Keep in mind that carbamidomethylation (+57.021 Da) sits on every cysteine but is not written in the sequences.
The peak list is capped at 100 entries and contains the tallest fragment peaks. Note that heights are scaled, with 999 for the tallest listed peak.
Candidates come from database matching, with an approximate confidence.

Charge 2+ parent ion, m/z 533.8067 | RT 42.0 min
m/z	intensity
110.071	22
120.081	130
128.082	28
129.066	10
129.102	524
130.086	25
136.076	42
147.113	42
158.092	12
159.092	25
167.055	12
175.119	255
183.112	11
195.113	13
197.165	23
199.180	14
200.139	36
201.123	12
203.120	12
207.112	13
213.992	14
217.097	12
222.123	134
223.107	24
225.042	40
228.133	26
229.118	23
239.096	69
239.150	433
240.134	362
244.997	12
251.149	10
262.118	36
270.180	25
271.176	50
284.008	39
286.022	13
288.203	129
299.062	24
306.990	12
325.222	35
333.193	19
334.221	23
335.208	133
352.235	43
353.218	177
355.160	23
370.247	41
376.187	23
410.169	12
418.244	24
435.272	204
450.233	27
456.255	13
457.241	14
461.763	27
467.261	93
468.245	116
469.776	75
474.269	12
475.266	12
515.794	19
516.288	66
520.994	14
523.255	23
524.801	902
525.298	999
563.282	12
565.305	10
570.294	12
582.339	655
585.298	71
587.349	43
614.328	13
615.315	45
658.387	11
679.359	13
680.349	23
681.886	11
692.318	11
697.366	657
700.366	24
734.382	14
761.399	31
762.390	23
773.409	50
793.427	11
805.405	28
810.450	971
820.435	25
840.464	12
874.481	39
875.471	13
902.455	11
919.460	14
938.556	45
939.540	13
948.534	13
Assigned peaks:
| m/z | ion |
|---|---|
| 120.081 | immonium F |
| 158.092 | y1-NH3 |
| 175.119 | y1 |
| 201.123 | LD-CO internal |
| 229.118 | LD internal |
| 239.150 | b2-H2O |
| 240.134 | b2-NH3 |
| 271.176 | y2-NH3 |
| 288.203 | y2 |
| 352.235 | b3-H2O |
| 353.218 | b3-NH3 |
| 370.247 | b3 |
| 376.187 | LDF internal |
| 410.169 | DFF internal |
| 418.244 | y3-NH3 |
| 435.272 | y3 |
| 467.261 | b4-H2O |
| 468.245 | b4-NH3 |
| 469.776 | y7 2+ |
| 523.255 | LDFF internal |
| 524.801 | precursor-H2O 2+ |
| 525.298 | precursor-H2O 2+ M+1 |
| 582.339 | y4 |
| 614.328 | b5-H2O |
| 615.315 | b5-NH3 |
| 679.359 | y5-H2O |
| 697.366 | y5 |
| 761.399 | b6-H2O |
| 793.427 | y6-NH3 |
| 810.450 | y6 |
| 874.481 | b7-H2O |
| 875.471 | b7-NH3 |
Candidate: QKLDFFIR (0.99)
Mass error: +1.6 ppm
Bonds covered: 7 of 7
Source protein: Protein-L-isoaspartate O-methyltransferase domain-containing protein 2 (PCMTD2, Q9NV79)
Protein positions: 123-130
Taxon: Homo sapiens
Order taken from the database: none

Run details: Species of origin: Homo sapiens. Digested with trypsin. The spectra were recorded with HCD fragmentation.